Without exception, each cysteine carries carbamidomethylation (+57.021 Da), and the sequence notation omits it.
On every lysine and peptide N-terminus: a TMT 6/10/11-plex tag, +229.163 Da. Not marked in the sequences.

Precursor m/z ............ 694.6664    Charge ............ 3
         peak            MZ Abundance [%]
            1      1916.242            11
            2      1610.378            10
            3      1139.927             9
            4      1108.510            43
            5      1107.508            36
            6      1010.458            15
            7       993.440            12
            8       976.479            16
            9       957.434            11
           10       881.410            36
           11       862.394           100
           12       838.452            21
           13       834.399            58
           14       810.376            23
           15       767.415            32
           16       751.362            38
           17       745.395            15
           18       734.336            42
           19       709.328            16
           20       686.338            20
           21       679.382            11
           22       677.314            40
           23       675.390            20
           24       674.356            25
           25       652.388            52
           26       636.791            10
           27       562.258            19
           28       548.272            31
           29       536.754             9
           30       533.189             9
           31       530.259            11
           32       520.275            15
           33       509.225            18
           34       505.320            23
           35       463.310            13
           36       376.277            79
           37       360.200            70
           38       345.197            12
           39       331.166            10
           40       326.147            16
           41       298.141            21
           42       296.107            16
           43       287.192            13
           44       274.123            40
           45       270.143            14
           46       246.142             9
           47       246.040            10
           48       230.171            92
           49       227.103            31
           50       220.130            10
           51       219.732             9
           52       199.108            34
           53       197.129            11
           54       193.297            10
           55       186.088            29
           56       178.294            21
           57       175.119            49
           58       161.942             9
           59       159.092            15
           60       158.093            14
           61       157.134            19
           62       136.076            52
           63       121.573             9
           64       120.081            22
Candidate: GCTEGQLPEATFSDGQR (very high, 99%)
Formula: C83[13C]4H137N24[15N]O32S | Monoisotopic mass: 2080.9687 Da | Mass error: +4.2 ppm | Protein: WD repeat-containing protein 81 (Wdr81, Q5ND34) | Protein positions: 1442-1458 | Protein's organism: Mus musculus | Stretches of unproven order: C2-T3, S13-D14, G15-Q16
Fragment matches:
- 120.081: immonium F
- 158.093: y1-17
- 175.119: y1
- 230.171: cleaved tag
- 287.192: b1
- 298.141: internal-PEA
- 360.200: y3
- 520.275: a3
- 530.259: b3-18
- 548.272: b3
- 562.258: y5
- 677.314: b4
- 709.328: y6
- 734.336: b5
- 810.376: y7
- 834.399: a6
- 862.394: b6
- 881.410: y8
- 1010.458: y9
- 1107.508: y10
- 1108.510: y10 13C

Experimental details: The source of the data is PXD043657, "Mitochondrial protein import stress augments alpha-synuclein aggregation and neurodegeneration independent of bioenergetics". The analysed material came from Mus musculus. Triton X-100 insoluble spinal cord fraction, EasyPep trypsin/Lys-C digestion, TMT labelling, pooled, high-pH reversed-phase fractionation into 8 fractions, 135 min nanoLC gradient, Orbitrap Fusion Lumos, MS2 at 50k resolution. Experimental condition: material: spinal cord, Triton X-100 insoluble fraction; extract: 0.5% Triton X-100 insoluble fraction. Proteins were proteolysed with trypsin. Analysis was carried out on Orbitrap Fusion Lumos.